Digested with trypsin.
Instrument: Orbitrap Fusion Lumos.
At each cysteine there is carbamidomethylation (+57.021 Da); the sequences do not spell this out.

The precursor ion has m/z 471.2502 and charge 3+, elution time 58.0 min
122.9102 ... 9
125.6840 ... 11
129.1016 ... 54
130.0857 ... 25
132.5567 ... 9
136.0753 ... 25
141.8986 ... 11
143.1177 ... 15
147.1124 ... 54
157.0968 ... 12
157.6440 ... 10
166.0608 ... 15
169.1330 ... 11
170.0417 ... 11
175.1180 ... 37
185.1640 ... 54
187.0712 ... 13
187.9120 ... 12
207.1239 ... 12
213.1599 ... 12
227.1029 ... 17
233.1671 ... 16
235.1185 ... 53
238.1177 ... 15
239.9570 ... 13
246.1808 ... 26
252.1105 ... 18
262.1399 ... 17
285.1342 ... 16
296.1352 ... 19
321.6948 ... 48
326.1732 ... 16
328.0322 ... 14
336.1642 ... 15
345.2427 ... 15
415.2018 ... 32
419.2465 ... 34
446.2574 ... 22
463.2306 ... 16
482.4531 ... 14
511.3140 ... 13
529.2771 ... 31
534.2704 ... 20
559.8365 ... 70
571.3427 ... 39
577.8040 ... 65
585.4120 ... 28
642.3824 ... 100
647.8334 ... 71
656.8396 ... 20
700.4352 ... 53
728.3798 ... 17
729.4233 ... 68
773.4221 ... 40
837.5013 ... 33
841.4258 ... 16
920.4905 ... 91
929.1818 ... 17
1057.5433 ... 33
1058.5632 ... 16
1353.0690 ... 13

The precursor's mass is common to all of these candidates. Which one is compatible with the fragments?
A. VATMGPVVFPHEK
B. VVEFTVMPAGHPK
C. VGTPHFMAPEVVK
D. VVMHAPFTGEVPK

The answer is VGTPHFMAPEVVK, option C.

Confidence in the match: 0.99
Marked peaks: a2 at 129.1016 | y1-NH3 at 130.0857 | y1 at 147.1124 | b2 at 157.0968 | int. PH-CO at 207.1239 | int. PE at 227.1029 | int. PH at 235.1185 | y2 at 246.1808 | int. HF at 285.1342 | y6++ at 321.6948 | int. PEV at 326.1732 | int. TPH at 336.1642 | y9++ at 529.2771 | y5 at 571.3427 | y10++ at 577.8040 | y6 at 642.3824 | y12-H2O++ at 647.8334 | y12++ at 656.8396 | y7 at 773.4221 | y8 at 920.4905 | y9 at 1057.5433